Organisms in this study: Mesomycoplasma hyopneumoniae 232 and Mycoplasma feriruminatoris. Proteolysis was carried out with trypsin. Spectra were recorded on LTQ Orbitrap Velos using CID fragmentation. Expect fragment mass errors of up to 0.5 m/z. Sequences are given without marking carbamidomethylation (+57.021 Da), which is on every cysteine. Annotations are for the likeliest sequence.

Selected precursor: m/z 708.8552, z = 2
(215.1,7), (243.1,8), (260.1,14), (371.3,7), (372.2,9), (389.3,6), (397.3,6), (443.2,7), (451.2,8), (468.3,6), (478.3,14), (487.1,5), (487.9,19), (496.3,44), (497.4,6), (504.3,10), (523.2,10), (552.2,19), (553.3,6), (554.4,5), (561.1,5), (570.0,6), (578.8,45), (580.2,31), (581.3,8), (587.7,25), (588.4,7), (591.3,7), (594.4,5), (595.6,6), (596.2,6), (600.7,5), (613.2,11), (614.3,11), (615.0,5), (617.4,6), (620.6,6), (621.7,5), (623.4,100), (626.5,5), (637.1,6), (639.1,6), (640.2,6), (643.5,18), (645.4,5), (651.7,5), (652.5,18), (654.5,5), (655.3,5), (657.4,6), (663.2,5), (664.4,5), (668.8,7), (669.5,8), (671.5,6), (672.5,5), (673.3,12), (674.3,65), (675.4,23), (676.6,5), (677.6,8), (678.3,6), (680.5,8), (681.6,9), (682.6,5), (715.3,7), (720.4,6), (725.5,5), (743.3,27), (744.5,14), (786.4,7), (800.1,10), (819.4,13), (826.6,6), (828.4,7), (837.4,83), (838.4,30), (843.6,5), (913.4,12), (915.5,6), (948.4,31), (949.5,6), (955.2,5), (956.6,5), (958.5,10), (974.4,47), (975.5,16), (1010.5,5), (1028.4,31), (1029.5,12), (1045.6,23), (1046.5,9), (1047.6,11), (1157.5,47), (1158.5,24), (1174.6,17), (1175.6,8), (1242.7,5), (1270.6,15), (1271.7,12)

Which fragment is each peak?
260.1 -> y2 | 389.3 -> y3 | 504.3 -> y4 | 617.4 -> y5 | 674.3 -> y6 | 837.4 -> y7 | 974.4 -> y8 | 487.9 -> y8²⁺ | 1045.6 -> y9 | 523.2 -> y9²⁺ | 1174.6 -> y10 | 587.7 -> y10²⁺ | 652.5 -> y11²⁺ | 443.2 -> b4 | 580.2 -> b5 | 743.3 -> b6 | 913.4 -> b8 | 1028.4 -> b9 | 1157.5 -> b10 | 1270.6 -> b11 | 371.3 -> y3-H2O | 819.4 -> y7-H2O | 215.1 -> a2 | 552.2 -> a5 | 715.3 -> a6 | 372.2 -> b3 or y3-NH3 | 581.3 -> b5 M+1 | 675.4 -> y6 M+1 | 744.5 -> b6 M+1 | 838.4 -> y7 M+1 | 975.5 -> y8 M+1 | 1029.5 -> b9 M+1 | 1046.5 -> y9 M+1 | 1158.5 -> b10 M+1 | 1175.6 -> y10 M+1 | 1271.7 -> b11 M+1

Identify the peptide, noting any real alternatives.
LEEAHYGLDEIK (confidence 99%)